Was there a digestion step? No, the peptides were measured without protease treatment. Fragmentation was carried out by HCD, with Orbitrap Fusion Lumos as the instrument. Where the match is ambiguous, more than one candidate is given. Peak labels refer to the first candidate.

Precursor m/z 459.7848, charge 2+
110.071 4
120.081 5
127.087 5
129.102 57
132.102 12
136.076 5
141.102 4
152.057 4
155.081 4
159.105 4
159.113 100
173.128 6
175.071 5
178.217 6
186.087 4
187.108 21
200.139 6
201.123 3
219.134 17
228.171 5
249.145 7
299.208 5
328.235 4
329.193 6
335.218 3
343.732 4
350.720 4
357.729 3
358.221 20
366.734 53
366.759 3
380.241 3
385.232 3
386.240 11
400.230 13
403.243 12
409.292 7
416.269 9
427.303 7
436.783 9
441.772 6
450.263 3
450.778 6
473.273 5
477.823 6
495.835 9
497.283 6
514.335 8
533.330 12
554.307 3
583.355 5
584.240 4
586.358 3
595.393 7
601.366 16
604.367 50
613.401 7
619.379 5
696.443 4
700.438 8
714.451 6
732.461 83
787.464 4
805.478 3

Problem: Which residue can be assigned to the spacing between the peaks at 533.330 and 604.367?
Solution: The gap comes to 71.037. The residue that fits is alanine (A), residue mass 71.037.

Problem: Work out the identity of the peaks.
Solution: {"a2": 159.11, "y7": 732.46, "y7²⁺": 366.73, "y6": 604.37, "b2": 187.11, "y7-NH3²⁺": 358.22, "y2": 219.13, "y5": 533.33, "y1": 132.10, "b4": 386.24, "y8²⁺": 416.27, "b7": 700.44, "b5": 514.34, "b6": 613.40, "internal VKAK": 427.30, "b6-H2O": 595.39, "internal KA": 200.14, "p-H2O²⁺": 450.78, "y7-H2O": 714.45, "internal SS": 175.07, "internal VKA": 299.21, "internal VK": 228.17, "internal KAK": 328.24, "b8": 787.46, "b7²⁺": 350.72, "y2-H2O": 201.12, "y7-H2O²⁺": 357.73, "y6-H2O": 586.36, "b8-H2O²⁺": 385.23}

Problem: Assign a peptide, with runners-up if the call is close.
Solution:
- SVKAKVSSI, confident